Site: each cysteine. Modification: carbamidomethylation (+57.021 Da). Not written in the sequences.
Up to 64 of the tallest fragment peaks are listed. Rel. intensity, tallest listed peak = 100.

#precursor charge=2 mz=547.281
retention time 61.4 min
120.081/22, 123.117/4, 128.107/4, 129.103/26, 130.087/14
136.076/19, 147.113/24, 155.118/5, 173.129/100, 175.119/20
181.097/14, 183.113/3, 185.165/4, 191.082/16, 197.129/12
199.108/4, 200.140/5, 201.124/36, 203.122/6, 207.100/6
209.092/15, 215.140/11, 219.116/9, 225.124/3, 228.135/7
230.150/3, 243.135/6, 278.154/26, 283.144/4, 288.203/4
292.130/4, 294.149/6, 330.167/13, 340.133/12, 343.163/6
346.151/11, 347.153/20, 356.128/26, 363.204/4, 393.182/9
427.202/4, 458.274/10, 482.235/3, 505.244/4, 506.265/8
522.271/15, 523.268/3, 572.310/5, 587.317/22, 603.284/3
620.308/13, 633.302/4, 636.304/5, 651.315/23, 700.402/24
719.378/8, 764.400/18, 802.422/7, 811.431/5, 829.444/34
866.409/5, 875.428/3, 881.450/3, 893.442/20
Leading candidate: SLEIESM[+15.9949]IR (99%)
Mods: oxidation on M7 | Elemental formula: C45H80N12O17S | Calculated monoisotopic mass: 1092.5485 Da | Matched intensity: 45% | Organism: Bombyx mori | Residues the ladder does not order: S1-L2, S6-M7
Peak annotations: {"a2": 173.129, "y1": 175.119, "b2-18": 183.113, "b2": 201.124, "y2": 288.203, "b3": 330.167, "y4-64": 458.274, "y4-17": 505.244, "y4": 522.271, "y5-64": 587.317, "y5-18": 633.302, "y5": 651.315, "y6-64": 700.402, "y6": 764.400, "y7-64": 829.444, "y7-18": 875.428, "y7": 893.442}

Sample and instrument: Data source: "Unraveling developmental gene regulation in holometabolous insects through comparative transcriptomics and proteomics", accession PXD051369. The sample was sourced from Bombyx mori. Conditions of this sample: material: whole animal; time: pupa, day 3 post-pupation; stage: pupa. Enzyme: trypsin. Mass spectrometer Orbitrap Exploris 480, fragmentation HCD.